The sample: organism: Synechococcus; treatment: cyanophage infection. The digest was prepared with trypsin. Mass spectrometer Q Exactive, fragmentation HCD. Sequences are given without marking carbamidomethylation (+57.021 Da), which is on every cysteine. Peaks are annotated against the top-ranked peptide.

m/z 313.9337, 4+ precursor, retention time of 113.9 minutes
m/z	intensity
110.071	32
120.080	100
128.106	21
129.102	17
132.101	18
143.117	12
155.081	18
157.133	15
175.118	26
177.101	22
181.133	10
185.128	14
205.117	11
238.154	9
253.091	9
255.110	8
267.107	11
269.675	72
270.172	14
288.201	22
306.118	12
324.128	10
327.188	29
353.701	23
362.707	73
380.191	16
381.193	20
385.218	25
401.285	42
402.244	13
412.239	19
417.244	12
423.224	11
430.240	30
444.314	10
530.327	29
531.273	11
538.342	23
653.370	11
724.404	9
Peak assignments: [(110.071, "immonium H"), (120.080, "immonium F"), (155.081, "GP internal"), (175.118, "y1"), (253.091, "DH internal"), (269.675, "y4++"), (288.201, "y2"), (324.128, "ADH internal"), (327.188, "y5++"), (353.701, "y6-H2O++"), (362.707, "y6++"), (401.285, "y3"), (412.239, "y7++"), (430.240, "b4"), (538.342, "y4"), (653.370, "y5"), (724.404, "y6")]
Proposed peptide: KGPFVADHLLR (secure)
Mass error: -2.5 ppm
Share of listed intensity explained: 62%
Bond coverage: 7 of 10
Neutral mass: 1251.706 Da